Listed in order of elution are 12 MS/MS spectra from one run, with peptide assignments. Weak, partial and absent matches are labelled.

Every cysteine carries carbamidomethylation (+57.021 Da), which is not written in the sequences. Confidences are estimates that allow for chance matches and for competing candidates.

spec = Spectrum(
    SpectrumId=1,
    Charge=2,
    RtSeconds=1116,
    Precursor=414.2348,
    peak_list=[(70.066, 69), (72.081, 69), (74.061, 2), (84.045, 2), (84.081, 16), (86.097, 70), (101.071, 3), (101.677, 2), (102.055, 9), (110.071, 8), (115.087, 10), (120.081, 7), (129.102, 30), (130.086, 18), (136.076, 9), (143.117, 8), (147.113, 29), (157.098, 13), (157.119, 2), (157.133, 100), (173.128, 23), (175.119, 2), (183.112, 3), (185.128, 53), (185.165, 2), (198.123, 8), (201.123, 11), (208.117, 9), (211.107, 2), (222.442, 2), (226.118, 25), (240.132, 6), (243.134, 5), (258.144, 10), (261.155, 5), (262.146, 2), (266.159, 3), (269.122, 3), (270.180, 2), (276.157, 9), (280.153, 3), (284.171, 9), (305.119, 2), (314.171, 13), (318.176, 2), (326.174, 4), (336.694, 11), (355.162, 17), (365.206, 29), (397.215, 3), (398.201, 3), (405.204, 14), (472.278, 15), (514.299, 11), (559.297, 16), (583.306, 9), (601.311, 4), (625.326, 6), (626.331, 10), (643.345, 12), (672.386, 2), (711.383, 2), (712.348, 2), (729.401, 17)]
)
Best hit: ALEVPGNK - 0.90
Mods: none
Elemental formula: C36H62N10O12
From protein: non-specific serine/threonine protein kinase (PSYICH_LOCUS4557, A0A9P0CR31)
Location: 3998-4005
Taxon: Psylliodes chrysocephalus
Order not shown by the fragments: A1-L2
Marked peaks:
mz,ion
147.11,y1
261.16,y2
318.18,y3
208.12,y4 2+
514.30,y5
643.35,y6
185.13,b2
314.17,b3
129.10,y1-H2O
130.09,y1-NH3
398.20,y4-NH3
625.33,y6-H2O
157.13,a2
243.13,LE internal
269.12,PGN internal
326.17,EVP internal
70.07,immonium P
72.08,immonium V
84.05,immonium E-H2O
84.08,immonium K-NH3
86.10,immonium L/I
102.06,immonium E
Likely interfering peptide: VGLFQHK (2+, m/z 414.74): b2 157.10, b3 270.18, y2 284.17, y4 559.30, y5 672.39, y6 729.40

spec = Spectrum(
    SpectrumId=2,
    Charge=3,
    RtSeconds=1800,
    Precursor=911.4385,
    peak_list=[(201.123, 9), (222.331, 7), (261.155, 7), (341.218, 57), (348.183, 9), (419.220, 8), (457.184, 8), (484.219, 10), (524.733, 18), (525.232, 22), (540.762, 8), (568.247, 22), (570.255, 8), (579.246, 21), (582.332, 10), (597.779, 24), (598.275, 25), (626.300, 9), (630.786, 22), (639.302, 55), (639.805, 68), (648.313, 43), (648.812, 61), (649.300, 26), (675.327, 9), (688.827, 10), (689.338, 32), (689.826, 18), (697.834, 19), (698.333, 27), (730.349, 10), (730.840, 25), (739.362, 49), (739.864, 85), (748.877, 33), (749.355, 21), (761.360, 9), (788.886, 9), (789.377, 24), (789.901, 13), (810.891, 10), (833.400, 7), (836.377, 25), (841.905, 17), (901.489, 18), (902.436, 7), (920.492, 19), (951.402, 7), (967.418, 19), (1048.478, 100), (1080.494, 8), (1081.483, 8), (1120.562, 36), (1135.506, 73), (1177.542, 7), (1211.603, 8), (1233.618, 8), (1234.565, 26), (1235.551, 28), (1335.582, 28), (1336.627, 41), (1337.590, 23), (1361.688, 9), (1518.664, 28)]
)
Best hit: unassigned

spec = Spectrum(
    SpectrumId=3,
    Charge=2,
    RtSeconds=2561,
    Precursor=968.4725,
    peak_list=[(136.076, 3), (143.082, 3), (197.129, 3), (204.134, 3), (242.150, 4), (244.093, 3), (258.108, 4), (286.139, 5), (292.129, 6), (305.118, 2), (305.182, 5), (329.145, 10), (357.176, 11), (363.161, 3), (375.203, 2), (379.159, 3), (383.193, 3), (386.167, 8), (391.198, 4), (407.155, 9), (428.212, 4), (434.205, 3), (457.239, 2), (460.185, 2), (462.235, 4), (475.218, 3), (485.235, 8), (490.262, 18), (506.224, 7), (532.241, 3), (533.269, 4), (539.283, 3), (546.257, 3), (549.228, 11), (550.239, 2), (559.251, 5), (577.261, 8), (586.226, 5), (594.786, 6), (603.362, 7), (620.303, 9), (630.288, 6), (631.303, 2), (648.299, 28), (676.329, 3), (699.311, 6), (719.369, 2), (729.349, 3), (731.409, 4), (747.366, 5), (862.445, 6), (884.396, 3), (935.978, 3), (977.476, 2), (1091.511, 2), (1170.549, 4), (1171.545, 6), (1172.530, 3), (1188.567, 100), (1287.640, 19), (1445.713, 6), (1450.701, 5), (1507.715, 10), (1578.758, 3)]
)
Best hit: not identified

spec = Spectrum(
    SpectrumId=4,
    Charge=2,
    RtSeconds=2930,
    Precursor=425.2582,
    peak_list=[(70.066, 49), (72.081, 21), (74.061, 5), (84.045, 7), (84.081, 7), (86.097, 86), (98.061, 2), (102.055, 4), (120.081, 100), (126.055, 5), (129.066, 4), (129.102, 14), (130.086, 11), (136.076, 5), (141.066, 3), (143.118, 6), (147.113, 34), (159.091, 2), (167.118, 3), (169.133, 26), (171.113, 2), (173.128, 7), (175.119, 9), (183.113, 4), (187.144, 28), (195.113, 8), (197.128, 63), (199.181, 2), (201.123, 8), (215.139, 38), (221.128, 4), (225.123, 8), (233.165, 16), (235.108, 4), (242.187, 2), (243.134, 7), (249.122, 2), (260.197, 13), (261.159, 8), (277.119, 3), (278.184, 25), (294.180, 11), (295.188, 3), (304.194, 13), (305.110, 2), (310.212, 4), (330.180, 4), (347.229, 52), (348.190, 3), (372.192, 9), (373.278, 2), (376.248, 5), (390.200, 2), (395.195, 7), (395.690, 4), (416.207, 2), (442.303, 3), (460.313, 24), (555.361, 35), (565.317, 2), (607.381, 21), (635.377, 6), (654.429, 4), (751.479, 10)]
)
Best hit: ELFLSLK - 0.80
Marked peaks:
mz,ion
147.11,y1
260.20,y2
347.23,y3
460.31,y4
607.38,y5
304.19,y5 2+
243.13,b2
390.20,b3
129.10,y1-H2O
130.09,y1-NH3
242.19,y2-H2O
442.30,y4-H2O
295.19,y5-H2O 2+
225.12,b2-H2O
372.19,b3-H2O
102.06,a1
215.14,a2
173.13,LS-CO internal
183.11,LS-H2O internal
201.12,LS internal
233.17,LF-CO internal
261.16,LF internal
330.18,FLS-H2O internal
348.19,FLS internal
84.05,immonium E-H2O
84.08,immonium K-NH3
86.10,immonium L/I
120.08,immonium F

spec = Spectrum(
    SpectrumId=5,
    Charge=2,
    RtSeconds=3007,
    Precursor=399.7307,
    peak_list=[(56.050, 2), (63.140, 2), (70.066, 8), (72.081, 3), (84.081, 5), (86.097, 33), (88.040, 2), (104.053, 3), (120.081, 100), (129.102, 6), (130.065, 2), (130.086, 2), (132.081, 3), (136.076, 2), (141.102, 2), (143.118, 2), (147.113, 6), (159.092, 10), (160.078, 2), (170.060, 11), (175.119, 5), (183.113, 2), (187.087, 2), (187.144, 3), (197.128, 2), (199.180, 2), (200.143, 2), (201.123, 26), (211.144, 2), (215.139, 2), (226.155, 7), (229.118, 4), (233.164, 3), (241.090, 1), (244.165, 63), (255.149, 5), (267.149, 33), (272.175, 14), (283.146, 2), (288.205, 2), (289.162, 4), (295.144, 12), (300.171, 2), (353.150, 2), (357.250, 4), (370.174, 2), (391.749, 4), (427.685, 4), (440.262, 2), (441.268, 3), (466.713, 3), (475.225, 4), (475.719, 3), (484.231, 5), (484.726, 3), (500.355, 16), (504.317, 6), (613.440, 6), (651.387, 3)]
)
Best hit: no reliable match

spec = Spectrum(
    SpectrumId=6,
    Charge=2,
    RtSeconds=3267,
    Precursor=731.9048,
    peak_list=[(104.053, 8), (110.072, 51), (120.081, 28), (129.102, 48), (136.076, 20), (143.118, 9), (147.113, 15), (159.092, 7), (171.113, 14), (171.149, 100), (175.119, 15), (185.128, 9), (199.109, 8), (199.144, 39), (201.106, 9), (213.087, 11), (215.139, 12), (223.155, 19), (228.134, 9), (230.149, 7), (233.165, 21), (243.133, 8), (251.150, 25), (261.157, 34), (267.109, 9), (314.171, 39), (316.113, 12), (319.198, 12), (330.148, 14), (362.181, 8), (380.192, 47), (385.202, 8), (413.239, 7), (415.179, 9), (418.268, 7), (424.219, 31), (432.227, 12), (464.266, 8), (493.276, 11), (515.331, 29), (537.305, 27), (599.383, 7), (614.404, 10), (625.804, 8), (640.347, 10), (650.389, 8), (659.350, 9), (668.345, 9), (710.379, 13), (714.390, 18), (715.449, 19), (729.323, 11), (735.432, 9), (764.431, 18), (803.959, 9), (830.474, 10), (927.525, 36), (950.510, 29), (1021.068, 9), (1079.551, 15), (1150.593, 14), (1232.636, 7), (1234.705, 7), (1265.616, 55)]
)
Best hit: MPTTGTFKPTIGIV - 0.40
Marked peaks:
mz,ion
599.38,y6
1234.71,y12
330.15,b3
1232.64,b12
201.11,a2
104.05,immonium M
120.08,immonium F
Likely interfering peptide: VVDAEWNILYNK (2+, m/z 732.38): y1 147.11, b2 199.14, y2 261.16, b3 314.17, y3 424.22, y4 537.31, y5 650.39, y6 764.43, y7 950.51, y8 1079.55, y9 1150.59, y10 1265.62

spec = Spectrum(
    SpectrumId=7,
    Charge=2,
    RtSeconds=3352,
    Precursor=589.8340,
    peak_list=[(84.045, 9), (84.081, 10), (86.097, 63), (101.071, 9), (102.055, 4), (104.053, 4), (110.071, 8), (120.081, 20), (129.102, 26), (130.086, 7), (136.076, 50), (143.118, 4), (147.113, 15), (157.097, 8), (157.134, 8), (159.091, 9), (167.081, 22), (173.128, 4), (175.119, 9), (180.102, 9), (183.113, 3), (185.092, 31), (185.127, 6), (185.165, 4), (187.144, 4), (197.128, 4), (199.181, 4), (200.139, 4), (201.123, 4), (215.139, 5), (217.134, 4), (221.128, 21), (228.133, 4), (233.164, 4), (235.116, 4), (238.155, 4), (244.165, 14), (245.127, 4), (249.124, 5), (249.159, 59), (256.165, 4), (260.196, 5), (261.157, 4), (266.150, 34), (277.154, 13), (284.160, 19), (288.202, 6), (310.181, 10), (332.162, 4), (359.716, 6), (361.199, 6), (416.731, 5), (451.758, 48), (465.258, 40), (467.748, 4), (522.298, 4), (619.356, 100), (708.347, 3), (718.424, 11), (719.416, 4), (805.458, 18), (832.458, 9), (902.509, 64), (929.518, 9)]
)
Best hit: LYPSVPFISR - 0.80
Marked peaks:
mz,ion
175.12,y1
522.30,y4
619.36,y5
310.18,y5 2+
718.42,y6
359.72,y6 2+
805.46,y7
902.51,y8
451.76,y8 2+
277.15,b2
245.13,y2-NH3
249.16,a2
157.10,PS-CO internal
167.08,PS-H2O internal
173.13,IS-CO internal
183.11,IS-H2O internal
185.09,PS internal
197.13,VP internal
201.12,IS internal
266.15,PSV-H2O internal
284.16,PSV internal
86.10,immonium L/I
120.08,immonium F
136.08,immonium Y

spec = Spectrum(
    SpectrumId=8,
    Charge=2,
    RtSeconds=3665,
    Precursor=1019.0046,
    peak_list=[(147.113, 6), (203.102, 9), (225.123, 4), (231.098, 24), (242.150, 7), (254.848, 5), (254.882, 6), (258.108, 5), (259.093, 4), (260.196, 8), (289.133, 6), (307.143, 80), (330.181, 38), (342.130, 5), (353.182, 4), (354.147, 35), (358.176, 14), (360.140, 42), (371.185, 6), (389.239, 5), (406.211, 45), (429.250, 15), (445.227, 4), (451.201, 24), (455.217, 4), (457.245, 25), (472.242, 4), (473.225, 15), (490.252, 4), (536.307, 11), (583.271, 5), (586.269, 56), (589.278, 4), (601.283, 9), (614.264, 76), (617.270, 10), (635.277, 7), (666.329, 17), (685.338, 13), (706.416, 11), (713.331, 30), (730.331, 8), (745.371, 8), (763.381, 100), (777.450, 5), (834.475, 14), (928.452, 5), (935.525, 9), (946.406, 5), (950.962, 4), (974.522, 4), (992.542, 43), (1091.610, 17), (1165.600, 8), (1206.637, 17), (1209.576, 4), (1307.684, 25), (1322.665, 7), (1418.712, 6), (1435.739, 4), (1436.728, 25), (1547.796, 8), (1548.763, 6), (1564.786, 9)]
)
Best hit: TEEIEIEVSDINFEELK - 0.25; alternatively TEEEIIEVSDINFEELK - 0.10
Marked peaks under the best match:
mz,ion
147.11,y1
260.20,y2
389.24,y3
1435.74,y12
1564.79,y13
231.10,b2
360.14,b3
473.23,b4
1418.71,y12-NH3
342.13,b3-H2O
455.22,b4-H2O
203.10,a2
445.23,a4

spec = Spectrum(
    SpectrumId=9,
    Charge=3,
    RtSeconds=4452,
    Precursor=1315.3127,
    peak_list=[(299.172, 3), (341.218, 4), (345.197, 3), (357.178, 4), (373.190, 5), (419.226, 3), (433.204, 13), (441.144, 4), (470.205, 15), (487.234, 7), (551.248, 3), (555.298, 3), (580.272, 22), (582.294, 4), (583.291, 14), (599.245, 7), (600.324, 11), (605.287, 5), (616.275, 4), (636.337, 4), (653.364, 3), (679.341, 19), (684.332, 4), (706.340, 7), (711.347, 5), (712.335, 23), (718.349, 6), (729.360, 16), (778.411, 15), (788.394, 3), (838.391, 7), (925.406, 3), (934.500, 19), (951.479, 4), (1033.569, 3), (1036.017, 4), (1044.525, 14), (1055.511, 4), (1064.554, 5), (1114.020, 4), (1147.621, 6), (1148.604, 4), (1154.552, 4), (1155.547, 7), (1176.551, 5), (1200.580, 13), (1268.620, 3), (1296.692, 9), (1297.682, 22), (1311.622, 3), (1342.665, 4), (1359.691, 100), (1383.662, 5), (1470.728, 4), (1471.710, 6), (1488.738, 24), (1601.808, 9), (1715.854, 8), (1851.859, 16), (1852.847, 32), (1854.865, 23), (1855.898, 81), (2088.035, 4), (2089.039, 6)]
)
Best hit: unknown

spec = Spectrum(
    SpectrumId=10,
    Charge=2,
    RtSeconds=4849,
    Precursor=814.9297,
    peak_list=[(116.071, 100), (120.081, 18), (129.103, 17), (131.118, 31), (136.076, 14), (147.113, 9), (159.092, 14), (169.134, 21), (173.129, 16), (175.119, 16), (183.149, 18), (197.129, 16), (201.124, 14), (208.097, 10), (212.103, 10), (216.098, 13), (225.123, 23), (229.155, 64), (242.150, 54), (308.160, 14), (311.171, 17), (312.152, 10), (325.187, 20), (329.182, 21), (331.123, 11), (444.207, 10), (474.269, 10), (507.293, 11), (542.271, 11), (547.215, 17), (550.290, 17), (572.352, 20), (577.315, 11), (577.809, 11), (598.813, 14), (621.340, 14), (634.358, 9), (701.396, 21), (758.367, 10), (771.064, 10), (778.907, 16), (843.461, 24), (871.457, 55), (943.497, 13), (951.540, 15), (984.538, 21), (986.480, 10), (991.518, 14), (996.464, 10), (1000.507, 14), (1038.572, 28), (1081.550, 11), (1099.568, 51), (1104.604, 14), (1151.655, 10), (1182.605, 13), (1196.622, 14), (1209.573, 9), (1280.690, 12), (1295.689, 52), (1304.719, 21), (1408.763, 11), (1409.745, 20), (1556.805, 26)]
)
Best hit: none found

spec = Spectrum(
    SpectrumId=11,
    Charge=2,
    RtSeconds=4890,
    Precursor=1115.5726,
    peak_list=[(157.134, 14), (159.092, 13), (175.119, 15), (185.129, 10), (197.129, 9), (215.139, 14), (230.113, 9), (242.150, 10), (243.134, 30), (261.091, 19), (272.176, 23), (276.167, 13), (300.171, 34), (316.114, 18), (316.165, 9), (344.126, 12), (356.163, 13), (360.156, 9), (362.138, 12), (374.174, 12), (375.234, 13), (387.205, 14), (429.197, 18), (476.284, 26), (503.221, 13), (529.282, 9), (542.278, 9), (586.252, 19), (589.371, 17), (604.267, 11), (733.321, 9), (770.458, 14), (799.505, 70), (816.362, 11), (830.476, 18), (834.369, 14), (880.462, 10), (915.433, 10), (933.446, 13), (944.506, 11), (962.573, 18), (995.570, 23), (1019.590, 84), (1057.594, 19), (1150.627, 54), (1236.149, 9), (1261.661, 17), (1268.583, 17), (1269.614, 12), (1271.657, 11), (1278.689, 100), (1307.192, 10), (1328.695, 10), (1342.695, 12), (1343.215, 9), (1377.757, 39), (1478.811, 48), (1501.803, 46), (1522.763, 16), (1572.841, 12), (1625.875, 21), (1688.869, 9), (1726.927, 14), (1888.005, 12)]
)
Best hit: ELMETFTVQMGYPILTVTR at M+1 - 0.90
Mods: none
Elemental formula: C100H161N23O30S2
Order not shown by the fragments: E1-L2, P13-I14
Marked peaks:
mz,ion
175.12,y1
276.17,y2
375.23,y3
476.28,y4
589.37,y5
799.51,y7
962.57,y8
1019.59,y9
1150.63,y10
1278.69,y11
1377.76,y12
1478.81,y13
1625.88,y14
1726.93,y15
243.13,b2
374.17,b3
503.22,b4
604.27,b5
1261.66,y11-NH3
356.16,b3-H2O
586.25,b5-H2O
733.32,b6-H2O
834.37,b7-H2O
933.45,b8-H2O
215.14,a2
261.09,ME internal
344.13,MET-H2O internal
362.14,MET internal

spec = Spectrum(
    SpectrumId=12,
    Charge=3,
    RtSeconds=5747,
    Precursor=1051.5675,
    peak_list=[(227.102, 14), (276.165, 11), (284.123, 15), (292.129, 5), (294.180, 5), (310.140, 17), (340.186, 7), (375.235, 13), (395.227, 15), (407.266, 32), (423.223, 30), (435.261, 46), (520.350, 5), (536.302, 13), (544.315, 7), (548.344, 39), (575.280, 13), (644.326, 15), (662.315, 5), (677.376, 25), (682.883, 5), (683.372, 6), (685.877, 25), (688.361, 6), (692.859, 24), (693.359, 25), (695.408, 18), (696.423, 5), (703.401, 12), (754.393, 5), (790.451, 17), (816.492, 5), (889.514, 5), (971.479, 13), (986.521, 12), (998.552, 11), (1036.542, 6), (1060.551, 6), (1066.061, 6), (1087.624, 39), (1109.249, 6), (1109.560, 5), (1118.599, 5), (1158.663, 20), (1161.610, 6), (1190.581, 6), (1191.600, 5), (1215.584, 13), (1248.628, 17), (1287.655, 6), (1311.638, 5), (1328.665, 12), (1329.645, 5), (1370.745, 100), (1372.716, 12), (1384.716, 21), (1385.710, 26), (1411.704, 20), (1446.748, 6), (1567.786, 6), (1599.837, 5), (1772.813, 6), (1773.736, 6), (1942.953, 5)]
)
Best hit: AFENLLANLNDLILDIPDAPTVLGNFIAR - 0.90
Mods: none
Elemental formula: C144H230N36O43
From protein: Programmed cell death protein 4 (PSYICH_LOCUS12890, A0A9P0D8A5)
Location: 209-237
Taxon: Psylliodes chrysocephalus
Order not shown by the fragments: A1-L5, A7-L9, N10-D11, I13-I16, P17-D18, P20-T21, G24-R29
Marked peaks:
mz,ion
677.38,y6
790.45,y7
889.51,y8
1087.62,y10
544.32,y10 2+
1158.66,y11
1370.75,y13
685.88,y13 2+
575.28,b5
688.36,b6
986.52,b9
1215.58,b11
1328.67,b12
1311.64,b12-NH3
284.12,PDA internal

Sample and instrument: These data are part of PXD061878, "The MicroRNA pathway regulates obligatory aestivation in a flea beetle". Sampled organism(s): Psylliodes chrysocephalus. Conditions of this sample: material: whole body, adult females (pool of 4). Enzymatic digestion was performed using trypsin. These are HCD spectra acquired on Q Exactive.